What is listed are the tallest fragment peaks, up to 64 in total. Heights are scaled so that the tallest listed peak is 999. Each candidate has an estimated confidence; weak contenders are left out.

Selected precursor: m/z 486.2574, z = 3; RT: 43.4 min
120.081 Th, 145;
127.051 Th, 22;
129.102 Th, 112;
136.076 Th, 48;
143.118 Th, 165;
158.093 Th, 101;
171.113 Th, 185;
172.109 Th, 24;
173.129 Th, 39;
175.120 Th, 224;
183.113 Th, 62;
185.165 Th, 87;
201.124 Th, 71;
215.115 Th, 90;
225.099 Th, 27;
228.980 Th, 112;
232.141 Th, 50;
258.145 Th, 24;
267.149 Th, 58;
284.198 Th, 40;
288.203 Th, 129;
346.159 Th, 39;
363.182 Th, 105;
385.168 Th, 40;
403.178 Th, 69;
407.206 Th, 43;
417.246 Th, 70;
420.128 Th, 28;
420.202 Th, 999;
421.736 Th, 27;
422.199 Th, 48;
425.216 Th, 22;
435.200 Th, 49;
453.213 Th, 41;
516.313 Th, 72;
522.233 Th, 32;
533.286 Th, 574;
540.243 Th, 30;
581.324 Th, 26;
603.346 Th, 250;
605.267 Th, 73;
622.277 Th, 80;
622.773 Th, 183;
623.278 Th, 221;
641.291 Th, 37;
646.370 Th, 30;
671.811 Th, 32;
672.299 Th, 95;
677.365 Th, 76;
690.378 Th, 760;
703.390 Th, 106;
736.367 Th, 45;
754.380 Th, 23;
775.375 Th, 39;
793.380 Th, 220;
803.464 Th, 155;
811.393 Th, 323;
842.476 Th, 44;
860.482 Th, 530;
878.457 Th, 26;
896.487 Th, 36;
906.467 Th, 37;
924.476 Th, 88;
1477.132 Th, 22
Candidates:
  EVSHSTLGILGMGR - 0.99
PTMs: none
Calculated monoisotopic mass: 1455.7504 Da
Mass error: -0.0 ppm
Intensity explained: 54%
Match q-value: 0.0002
Measured neutral mass: 1455.750 Da
Stretches of unproven order: E1-H4
Labelled peaks: 143.118 (LG-CO internal), 158.093 (y1-NH3), 171.113 (LG internal), 175.120 (y1), 201.124 (a2), 215.115 (y2-NH3), 225.099 (SH internal), 232.141 (y2), 267.149 (y5(2+)), 284.198 (LGI internal), 346.159 (y3-NH3), 363.182 (y3), 403.178 (y4-NH3), 420.202 (y4), 425.216 (a4), 435.200 (b4-H2O), 453.213 (b4), 522.233 (b5-H2O), 533.286 (y5), 540.243 (b5), 623.278 (b6-H2O), 641.291 (b6), 646.370 (y6), 703.390 (y7), 736.367 (b7-H2O), 754.380 (b7), 793.380 (b8-H2O), 811.393 (b8), 896.487 (a9), 906.467 (b9-H2O), 924.476 (b9)

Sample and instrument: The sample: organism: Metallosphaera javensis; material: whole cells; treatment: none (host monoculture). The sample was digested using trypsin. Spectra were acquired by HCD fragmentation; the instrument was Orbitrap Exploris 480.